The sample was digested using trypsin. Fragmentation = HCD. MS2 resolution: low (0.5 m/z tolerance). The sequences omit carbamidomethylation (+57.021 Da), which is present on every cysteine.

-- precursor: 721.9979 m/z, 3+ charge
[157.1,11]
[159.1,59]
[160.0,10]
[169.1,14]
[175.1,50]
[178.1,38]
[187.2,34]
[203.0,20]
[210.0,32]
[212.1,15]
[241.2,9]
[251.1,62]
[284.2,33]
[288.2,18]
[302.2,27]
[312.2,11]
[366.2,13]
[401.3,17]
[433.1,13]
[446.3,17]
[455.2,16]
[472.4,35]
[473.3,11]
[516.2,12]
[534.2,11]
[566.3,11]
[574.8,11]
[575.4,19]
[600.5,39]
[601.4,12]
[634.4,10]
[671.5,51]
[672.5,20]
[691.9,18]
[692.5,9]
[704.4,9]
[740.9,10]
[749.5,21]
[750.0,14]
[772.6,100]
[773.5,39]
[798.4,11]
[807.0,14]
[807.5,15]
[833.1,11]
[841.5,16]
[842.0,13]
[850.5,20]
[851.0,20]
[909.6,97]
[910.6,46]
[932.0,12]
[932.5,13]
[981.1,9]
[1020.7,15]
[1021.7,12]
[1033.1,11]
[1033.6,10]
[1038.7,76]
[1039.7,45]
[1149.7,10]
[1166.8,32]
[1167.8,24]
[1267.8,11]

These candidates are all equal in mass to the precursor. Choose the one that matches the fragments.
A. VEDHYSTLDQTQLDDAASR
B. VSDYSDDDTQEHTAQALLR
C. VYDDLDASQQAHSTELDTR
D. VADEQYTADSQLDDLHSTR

(B)
Compare the matched b and y ions: 9 for A, 21 for B, 3 for C and 4 for D.

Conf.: 0.99
Peaks accounted for: a_2+ at 159.1, b_2-H2O+ at 169.1, y_1+ at 175.1, b_2+ at 187.2, b_3-H2O+ at 284.2, y_2+ at 288.2, b_3+ at 302.2, y_3+ at 401.3, y_4+ at 472.4, y_4+ M+1 at 473.3, y_5+ at 600.5, y_5+ M+1 at 601.4, y_11++ at 634.4, y_6+ at 671.5, y_6+ M+1 at 672.5, y_12++ at 691.9, y_13++ at 749.5, y_7+ at 772.6, y_7+ M+1 at 773.5, y_14++ at 807.0, y_15-H2O++ at 841.5, y_15++ at 850.5, y_8+ at 909.6, y_8+ M+1 at 910.6, y_16++ at 932.0, y_18++ at 1033.1, y_9+ at 1038.7, y_9+ M+1 at 1039.7, y_10-NH3+ at 1149.7, y_10+ at 1166.8, y_10+ M+1 at 1167.8, y_11+ at 1267.8